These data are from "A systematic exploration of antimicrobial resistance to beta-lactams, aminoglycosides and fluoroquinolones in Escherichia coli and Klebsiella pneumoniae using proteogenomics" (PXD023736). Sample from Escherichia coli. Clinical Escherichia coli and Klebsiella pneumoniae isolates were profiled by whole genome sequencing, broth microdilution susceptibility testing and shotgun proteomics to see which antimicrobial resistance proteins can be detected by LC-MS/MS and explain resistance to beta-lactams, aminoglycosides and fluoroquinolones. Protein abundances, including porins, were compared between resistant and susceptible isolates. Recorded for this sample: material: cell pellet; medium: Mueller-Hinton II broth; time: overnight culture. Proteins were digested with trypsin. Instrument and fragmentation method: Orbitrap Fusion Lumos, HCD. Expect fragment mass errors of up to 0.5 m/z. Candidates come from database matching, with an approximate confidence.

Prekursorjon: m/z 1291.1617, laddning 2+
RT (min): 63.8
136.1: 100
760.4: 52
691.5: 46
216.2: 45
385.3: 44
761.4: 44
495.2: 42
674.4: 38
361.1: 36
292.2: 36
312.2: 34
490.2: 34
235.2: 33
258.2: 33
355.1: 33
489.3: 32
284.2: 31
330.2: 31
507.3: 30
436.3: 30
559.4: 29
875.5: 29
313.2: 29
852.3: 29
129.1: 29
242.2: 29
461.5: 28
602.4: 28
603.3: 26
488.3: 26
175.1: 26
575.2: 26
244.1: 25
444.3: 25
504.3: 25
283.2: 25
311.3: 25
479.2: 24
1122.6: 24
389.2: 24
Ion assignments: 129.1 [y1-H2O], 136.1 [immonium Y], 216.2 [b2], 258.2 [y2-H2O], 361.1 [b3-H2O], 389.2 [y3], 436.3 [b4], 479.2 [a5], 489.3 [b5-H2O], 490.2 [b5-NH3], 507.3 [b5], 602.4 [b6-H2O], 674.4 [b7-NH3], 691.5 [b7], 760.4 [y6 or b8-H2O], 875.5 [y7]
Rank 1: NTYGALASLELAQQFVDKNELEK
Probability correct: 0.90
Precursor error: +0.7 ppm
Bonds covered: 6 of 22
Protein's organism: Escherichia coli
Precursor neutral mass: 2580.309 Da
Residues the ladder does not order: N1-T2, Y3-G4, L6-A7, S8-V16, D17-E20, L21-K23